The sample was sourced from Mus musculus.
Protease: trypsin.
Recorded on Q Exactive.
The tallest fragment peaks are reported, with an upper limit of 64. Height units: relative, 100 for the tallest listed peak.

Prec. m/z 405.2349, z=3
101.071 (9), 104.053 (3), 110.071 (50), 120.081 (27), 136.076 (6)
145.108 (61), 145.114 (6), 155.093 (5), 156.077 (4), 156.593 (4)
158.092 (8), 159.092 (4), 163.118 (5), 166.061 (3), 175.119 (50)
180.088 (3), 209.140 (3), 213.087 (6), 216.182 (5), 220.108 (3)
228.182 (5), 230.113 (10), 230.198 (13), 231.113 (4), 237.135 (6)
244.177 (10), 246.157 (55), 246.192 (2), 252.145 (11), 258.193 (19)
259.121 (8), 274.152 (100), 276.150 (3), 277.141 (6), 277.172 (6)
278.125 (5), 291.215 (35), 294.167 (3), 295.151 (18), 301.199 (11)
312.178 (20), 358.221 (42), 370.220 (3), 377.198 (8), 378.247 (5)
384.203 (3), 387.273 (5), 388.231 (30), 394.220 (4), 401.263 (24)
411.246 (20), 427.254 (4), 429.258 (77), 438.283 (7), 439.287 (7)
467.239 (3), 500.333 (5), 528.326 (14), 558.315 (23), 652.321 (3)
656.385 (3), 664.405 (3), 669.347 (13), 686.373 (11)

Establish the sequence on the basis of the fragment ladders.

The neutral mass of the precursor (m/z 405.2349, 3+) is 1212.683 Da.

With water plus a proton (19.018) as the starting point, the y ladder from the C-terminus reads:
y1 175.119: +156.101 = R
y2 312.178: +137.059 = H
y3 411.246: +99.068 = V
y4 558.315: +147.069 = F
y5 686.373: +128.058 = Q
Gap between the last y ion and the whole peptide (MH+): 527.32 = an unresolved gap

From the N-terminus, the b series, with one proton (1.007) as its origin:
b1 244.177: +243.170 = V with the terminal +144.10
b2 358.221: +114.044 = N
b3 429.258: +71.037 = A
b4 528.326: +99.068 = V
b5 656.385: +128.059 = Q

Record: peptide [iTRAQ4plex]-VNAVQFVHR, matched; mass 1212.685 Da, calculated.

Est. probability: 0.99
Matched peaks:
101.071	immonium Q
110.071	immonium H
120.081	immonium F
145.108	tag ion
156.593	y_2²⁺
158.092	y_1-NH3
175.119	y_1
209.140	int. VH-CO
216.182	a_1
237.135	int. VH
244.177	b_1
294.167	y_2-H2O
295.151	y_2-NH3
312.178	y_2
358.221	b_2
384.203	int. FVH
394.220	y_3-NH3
401.263	a_3
411.246	y_3
429.258	b_3
500.333	a_4
528.326	b_4
558.315	y_4
656.385	b_5
669.347	y_5-NH3
686.373	y_5